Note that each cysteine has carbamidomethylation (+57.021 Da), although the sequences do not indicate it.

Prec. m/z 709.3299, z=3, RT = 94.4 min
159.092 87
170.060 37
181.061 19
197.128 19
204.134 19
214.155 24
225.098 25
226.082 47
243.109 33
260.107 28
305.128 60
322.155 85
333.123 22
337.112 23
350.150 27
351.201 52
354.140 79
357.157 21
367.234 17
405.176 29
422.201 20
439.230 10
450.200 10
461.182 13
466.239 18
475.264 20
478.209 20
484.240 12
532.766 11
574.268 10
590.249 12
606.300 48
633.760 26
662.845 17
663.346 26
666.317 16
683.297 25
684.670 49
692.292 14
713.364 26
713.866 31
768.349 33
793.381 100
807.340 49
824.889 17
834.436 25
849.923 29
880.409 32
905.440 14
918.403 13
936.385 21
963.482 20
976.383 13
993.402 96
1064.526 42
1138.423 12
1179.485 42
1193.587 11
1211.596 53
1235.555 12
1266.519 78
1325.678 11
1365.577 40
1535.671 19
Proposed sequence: WYQIGIVSWGEGCDRDGK - 99%
Molecular formula: C94H136N26O29S; Monoisotopic mass: 2124.9687 Da; Error: -0.4 ppm; Intensity explained: 39%; Backbone bonds with an ion: 11 of 17; Measured neutral mass: 2124.968 Da; Order taken from the database: W1-Y2, G5-I6, G12-D14, R15-D16, G17-K18
Interpreted peaks: 204.134 (y2), 475.264 (y4), 807.340 (y7), 936.385 (y8), 993.402 (y9), 1179.485 (y10), 590.249 (y10++), 1266.519 (y11), 633.760 (y11++), 1365.577 (y12), 683.297 (y12++), 768.349 (y14++), 824.889 (y15++), 350.150 (b2), 478.209 (b3), 976.383 (y9-NH3), 880.409 (y16-NH3++), 461.182 (b3-NH3), 574.268 (b4-NH3), 322.155 (a2), 159.092 (immonium W)

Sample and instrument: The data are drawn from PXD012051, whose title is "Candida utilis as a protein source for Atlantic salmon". Sample species: Salmo salar. Atlantic salmon were fed a fishmeal control diet or diets with soybean meal and/or Candida utilis yeast to study distal intestine responses and plasma proteome changes. Plasma from four fish per diet (fishmeal, soybean meal, soybean meal plus 200 g/kg C. utilis, fishmeal plus 200 g/kg C. utilis) was sampled after 30 days of feeding and analysed by label-free proteomics. Sample details: material: blood plasma. The protease used was trypsin. Mass spectrometer: Q Exactive.